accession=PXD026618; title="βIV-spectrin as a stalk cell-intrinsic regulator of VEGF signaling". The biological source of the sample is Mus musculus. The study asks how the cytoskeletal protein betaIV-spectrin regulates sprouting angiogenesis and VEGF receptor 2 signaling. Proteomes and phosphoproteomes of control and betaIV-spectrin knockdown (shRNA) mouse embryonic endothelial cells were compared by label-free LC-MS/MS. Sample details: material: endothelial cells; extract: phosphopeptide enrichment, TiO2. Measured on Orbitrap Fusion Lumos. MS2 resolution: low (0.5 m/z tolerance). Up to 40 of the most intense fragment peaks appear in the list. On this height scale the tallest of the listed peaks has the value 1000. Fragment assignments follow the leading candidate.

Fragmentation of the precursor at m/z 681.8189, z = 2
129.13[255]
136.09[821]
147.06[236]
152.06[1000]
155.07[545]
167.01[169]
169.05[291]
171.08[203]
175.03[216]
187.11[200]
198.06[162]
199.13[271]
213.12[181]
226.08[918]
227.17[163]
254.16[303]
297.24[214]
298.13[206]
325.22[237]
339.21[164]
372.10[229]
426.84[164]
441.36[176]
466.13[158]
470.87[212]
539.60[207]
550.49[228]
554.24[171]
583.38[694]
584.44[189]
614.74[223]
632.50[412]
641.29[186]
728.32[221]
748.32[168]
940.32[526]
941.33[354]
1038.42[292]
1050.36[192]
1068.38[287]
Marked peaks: 129.13 (y1-H2O+) | 147.06 (y1+) | 169.05 (a2+) | 226.08 (a3+) | 254.16 (b3+) | 297.24 (a4+) | 325.22 (b4+) | 372.10 (y3+) | 441.36 (y4-H3PO4+) | 470.87 (y9-H3PO4++) | 554.24 (y5-H3PO4+) | 583.38 (y12-H3PO4++) | 641.29 (y6-H3PO4+) | 728.32 (y7-H3PO4+) | 940.32 (y9-H3PO4+) | 941.33 (y8+) | 1038.42 (y9+) | 1068.38 (y11-H3PO4+)
Rank 1: VPGAPDSSLS[+79.9663]PQK - secure, 98%
Elemental formula: C55H92N15O23P | Monoisotopic mass: 1361.6228 Da | Explained intensity: 48% | Bonds covered: 5 of 12 | Source protein: S-adenosyl-L-methionine-dependent tRNA 4-demethylwyosine synthase TYW1 (Tyw1, Q8BJM7)